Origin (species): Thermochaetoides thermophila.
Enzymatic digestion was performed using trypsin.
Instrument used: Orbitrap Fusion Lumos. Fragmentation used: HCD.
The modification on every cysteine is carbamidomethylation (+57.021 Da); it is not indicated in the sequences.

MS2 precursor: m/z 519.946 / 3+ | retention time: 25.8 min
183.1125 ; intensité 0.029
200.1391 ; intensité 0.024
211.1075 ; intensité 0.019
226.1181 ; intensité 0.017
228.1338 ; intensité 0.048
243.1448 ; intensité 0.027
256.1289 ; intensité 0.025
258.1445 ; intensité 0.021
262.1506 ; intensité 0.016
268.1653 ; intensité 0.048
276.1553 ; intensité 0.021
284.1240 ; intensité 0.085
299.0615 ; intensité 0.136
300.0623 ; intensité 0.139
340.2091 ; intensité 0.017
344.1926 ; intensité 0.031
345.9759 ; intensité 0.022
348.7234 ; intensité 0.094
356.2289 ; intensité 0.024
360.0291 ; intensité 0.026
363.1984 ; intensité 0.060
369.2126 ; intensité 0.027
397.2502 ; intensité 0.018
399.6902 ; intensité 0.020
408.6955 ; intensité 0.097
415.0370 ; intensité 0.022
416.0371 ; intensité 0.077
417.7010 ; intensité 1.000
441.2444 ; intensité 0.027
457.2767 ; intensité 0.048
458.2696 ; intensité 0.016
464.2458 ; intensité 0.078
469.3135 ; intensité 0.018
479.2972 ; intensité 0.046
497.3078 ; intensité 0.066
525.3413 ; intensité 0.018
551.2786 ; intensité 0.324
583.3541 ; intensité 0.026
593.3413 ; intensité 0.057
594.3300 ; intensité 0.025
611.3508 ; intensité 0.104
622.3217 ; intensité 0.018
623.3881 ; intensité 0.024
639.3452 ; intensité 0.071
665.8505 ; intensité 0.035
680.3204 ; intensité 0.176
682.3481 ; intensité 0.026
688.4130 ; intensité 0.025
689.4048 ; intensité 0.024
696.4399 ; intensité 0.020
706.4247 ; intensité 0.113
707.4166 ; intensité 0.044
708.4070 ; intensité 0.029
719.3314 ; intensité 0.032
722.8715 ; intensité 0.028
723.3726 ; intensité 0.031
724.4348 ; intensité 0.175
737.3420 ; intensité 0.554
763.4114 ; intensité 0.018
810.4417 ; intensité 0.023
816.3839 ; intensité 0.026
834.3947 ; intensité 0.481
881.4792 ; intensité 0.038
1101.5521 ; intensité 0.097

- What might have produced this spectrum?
  INKTPGLPGESTTSR (very high, 99%)

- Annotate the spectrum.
  417.70 (y8++) | 737.34 (y7) | 834.39 (y8) | 551.28 (y5) | 680.32 (y6) | 724.43 (b7) | 706.42 (b7-H2O) | 611.35 (b6) | 408.70 (y8-H2O++) | 1101.55 (y11) | 284.12 (internal-PGE) | 464.25 (y4) | 363.20 (y3) | 593.34 (b6-H2O) | 457.28 (b4) | 228.13 (b2) | 268.17 (internal-PGL) | 665.85 (y13++) | 719.33 (y7-H2O) | 344.19 (internal-NKT) | 723.37 (y14++ 13C) | 722.87 (y14++) | 441.24 (internal-NKTP) | 243.14 (internal-NK) | 369.21 (internal-TPGL) | 816.38 (y8-H2O) | 583.35 (a6) | 256.13 (internal-TPG) | 594.33 (b6-NH3) | 356.23 (b3) | 200.14 (a2) | 696.44 (a7) | 211.11 (b2-NH3) | 262.15 (y2)

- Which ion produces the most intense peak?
  m/z 417.7010 is due to y8++, that is, the last 8 residues (PGESTTSR), charge 2+.

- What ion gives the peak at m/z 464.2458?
  mz=464.2458; ion=y4; description=the last 4 residues (TTSR), charge 1+

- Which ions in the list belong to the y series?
  y2, y3, y4, y5, y6, y7, y8, y11, y13 and y14.

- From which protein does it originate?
  Putative mitochondrial phosphate carrier protein (CTHT_0005820, G0RY88, Chaetomium thermophilum), residues 239 to 253.